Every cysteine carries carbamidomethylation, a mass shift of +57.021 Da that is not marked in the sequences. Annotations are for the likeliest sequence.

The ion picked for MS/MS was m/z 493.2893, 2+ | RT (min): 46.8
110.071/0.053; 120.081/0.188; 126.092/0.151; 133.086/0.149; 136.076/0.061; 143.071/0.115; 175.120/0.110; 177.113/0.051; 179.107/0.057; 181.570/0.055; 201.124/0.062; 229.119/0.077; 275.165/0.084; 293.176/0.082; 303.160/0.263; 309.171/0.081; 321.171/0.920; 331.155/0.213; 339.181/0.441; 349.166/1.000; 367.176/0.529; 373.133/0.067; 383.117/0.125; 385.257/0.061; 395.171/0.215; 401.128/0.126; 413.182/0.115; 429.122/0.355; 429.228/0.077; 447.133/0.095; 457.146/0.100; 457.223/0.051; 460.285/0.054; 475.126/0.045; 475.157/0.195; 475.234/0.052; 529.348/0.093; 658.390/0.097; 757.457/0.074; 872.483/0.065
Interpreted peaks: y1 +R (175.120), y4 +ALK(+42.01) (529.348), y5 +E (658.390), y6 +V (757.457), y7 +D (872.483), b2 +LD (229.119), a2 (201.124), immonium K(ac)-NH3 (126.092)
Potential peptides:
1. LDVEALK(+42.01)R, probability 0.90
Calculated mass: 984.5604 Da
Precursor mass error: +3.7 ppm
Share of listed intensity explained: 11%
Backbone bonds with an ion: 5 of 7
Stretches of unproven order: A5-K7

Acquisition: organism=Saccharomyces cerevisiae. The proteins underwent trypsin digestion. Spectra from Orbitrap Eclipse, fragmentation method HCD.